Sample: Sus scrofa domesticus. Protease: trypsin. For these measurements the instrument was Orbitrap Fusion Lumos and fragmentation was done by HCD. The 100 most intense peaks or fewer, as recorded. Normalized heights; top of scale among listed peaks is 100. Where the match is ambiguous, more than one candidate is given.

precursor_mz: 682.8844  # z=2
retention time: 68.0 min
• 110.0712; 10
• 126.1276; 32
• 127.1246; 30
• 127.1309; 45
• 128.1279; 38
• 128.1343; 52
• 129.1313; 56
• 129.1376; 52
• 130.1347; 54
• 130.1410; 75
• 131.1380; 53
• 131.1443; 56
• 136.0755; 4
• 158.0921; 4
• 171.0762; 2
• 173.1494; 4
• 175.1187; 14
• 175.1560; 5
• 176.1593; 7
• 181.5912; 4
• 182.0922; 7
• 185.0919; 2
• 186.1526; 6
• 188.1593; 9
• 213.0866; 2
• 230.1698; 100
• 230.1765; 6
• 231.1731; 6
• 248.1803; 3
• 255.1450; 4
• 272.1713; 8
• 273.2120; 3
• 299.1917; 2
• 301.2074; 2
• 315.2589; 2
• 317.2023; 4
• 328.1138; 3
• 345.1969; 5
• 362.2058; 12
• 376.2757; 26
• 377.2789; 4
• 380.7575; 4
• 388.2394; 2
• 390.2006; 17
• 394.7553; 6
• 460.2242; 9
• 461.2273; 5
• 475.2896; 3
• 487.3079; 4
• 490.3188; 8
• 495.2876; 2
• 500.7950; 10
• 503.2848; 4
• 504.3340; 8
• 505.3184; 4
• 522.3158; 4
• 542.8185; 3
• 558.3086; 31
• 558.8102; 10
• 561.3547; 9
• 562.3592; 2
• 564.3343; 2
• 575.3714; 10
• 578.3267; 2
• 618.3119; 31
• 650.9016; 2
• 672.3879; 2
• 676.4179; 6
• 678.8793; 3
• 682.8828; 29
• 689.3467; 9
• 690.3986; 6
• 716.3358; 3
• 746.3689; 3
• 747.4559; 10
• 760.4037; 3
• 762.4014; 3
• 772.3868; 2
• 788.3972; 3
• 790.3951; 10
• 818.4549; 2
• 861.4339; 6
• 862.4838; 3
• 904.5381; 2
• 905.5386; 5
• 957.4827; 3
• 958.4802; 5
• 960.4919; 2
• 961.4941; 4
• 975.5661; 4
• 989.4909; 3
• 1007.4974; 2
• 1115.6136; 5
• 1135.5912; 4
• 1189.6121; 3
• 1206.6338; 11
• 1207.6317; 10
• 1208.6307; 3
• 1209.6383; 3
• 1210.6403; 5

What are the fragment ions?
230.1698 = intact tag | 130.1410 = tag reporter | 129.1313 = tag reporter | 131.1443 = tag reporter | 130.1347 = tag reporter | 131.1380 = tag reporter | 129.1376 = tag reporter | 128.1343 = tag reporter | 127.1309 = tag reporter | 128.1279 = tag reporter | 126.1276 = tag reporter | 618.3119 = b3 | 127.1246 = tag reporter | 682.8828 = precursor++ | 376.2757 = y1 | 390.2006 = b1 | 362.2058 = a1 | 790.3951 = b5 | 575.3714 = y3 | 747.4559 = y5 | 689.3467 = b4 | 504.3340 = y2 | 676.4179 = y4 | 231.1731 = intact tag isotope | 861.4339 = b6 | 503.2848 = b2 | 377.2789 = y1 isotope | 487.3079 = y2-NH3 | 961.4941 = a7 | 975.5661 = y7 | 762.4014 = a5 | 475.2896 = a2 | 989.4909 = b7 | 862.4838 = y6 | 772.3868 = b5-H2O

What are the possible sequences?
(+229.16)-C(+57.02)LDATAQK(+229.16) (almost certain)

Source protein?
Medium-chain acyl-CoA ligase ACSF2, mitochondrial (ACSF2, A0A8D1GYE4), residues 203 to 210 (other genes whose proteins hold it: 29).

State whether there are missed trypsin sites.
No site was missed.